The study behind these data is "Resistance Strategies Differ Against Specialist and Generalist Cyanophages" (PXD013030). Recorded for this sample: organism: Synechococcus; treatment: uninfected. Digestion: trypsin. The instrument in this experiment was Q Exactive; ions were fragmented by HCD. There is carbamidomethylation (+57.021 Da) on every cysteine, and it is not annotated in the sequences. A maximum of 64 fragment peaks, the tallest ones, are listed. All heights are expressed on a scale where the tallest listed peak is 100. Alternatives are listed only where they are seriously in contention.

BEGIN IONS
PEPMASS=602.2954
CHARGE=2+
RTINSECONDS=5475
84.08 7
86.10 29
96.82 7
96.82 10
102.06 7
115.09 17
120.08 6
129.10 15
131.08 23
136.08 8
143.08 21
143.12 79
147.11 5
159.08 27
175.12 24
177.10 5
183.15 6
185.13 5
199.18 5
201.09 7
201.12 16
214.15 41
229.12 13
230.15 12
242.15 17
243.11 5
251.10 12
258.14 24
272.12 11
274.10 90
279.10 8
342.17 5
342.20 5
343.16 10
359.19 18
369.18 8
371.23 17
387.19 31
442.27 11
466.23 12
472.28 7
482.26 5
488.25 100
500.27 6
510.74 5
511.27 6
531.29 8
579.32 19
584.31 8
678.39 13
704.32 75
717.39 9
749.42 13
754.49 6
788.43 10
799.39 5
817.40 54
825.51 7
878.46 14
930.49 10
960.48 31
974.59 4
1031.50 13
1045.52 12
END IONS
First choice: SADLLTDPSER
Chance of being right: 0.99
Mods: none | Chemical formula: C49H82N14O21 | Error: -1.4 ppm | Intensity explained: 51% | Bond coverage: 6 of 10 | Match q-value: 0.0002 | Residues whose order the peaks leave open: S1-A2, T6-D7, P8-E10
Ion assignments:
mz,ion
175.12,y1
488.25,y4
704.32,y6
817.40,y7
930.49,y8
1045.52,y9
159.08,b2
274.10,b3
387.19,b4
500.27,b5
799.39,y7-H2O
369.18,b4-H2O
482.26,b5-H2O
131.08,a2
359.19,a4
472.28,a5
201.12,int DL-CO
229.12,int DL
342.20,int DLL
86.10,imm L/I
102.06,imm E